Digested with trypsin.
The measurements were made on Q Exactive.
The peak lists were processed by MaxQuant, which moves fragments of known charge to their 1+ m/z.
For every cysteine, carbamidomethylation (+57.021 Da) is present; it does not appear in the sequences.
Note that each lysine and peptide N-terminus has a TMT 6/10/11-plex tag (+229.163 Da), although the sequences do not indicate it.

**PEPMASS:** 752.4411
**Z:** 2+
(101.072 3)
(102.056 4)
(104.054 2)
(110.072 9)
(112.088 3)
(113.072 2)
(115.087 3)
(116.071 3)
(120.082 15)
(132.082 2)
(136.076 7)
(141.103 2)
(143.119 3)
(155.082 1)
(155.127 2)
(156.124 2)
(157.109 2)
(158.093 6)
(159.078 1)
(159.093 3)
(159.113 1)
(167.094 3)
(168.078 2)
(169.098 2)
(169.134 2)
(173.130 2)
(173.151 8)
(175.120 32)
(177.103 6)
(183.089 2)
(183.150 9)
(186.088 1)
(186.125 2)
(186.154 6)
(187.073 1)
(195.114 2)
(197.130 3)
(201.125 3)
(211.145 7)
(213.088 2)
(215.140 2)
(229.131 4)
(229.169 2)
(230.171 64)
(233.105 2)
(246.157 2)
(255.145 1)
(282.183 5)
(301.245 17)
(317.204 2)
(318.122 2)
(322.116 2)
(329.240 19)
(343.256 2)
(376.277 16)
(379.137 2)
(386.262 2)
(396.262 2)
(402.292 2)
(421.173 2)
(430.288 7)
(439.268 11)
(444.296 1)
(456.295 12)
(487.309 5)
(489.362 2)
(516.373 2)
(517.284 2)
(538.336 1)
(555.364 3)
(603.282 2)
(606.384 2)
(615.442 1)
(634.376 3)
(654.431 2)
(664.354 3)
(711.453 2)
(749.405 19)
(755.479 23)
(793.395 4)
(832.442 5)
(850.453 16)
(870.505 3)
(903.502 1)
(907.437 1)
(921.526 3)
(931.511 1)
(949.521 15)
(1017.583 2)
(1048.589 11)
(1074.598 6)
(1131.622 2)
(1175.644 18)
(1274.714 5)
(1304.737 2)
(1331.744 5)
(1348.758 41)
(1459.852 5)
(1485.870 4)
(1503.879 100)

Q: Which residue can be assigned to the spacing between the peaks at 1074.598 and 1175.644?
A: They sit 101.046 apart, and that matches threonine (T) (residue mass 101.048).

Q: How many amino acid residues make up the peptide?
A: Residues: 12.

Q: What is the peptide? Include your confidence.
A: VTGFDTVVPLAR (confidence 99%)

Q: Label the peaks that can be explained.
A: y1 (175.120), y2 (246.157), y4 (456.295), y5 (555.364), y6 (654.431), y7 (755.479), y8 (870.505), y9 (1017.583), y10 (1074.598), y11 (1175.644), b1 (329.240), b2 (430.288), b3 (487.309), b4 (634.376), b5 (749.405), b6 (850.453), b7 (949.521), b8 (1048.589), y1-H2O (157.109), y1-NH3 (158.093), y2-NH3 (229.131), y4-NH3 (439.268), y5-NH3 (538.336), b6-H2O (832.442), b7-H2O (931.511), a1 (301.245), a2 (402.292), a4 (606.384), a7 (921.526), p (1503.879), PLA internal (282.183), TGFD internal (421.173), imm. R-NH3 (112.088), imm. F (120.082), cleaved tag (230.171)

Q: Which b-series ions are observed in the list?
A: b1, b2, b3, b4, b5, b6, b7 and b8.

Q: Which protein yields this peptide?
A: 2-Oxoisovalerate dehydrogenase E1 component,beta subunit (bkdA2, Q0JZ08), residues 292 to 303.

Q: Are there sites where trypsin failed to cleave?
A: Zero missed sites.

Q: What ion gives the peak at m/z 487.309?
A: m/z 487.309 is assigned as b3, that is, the first 3 residues (VTG), charge 1+.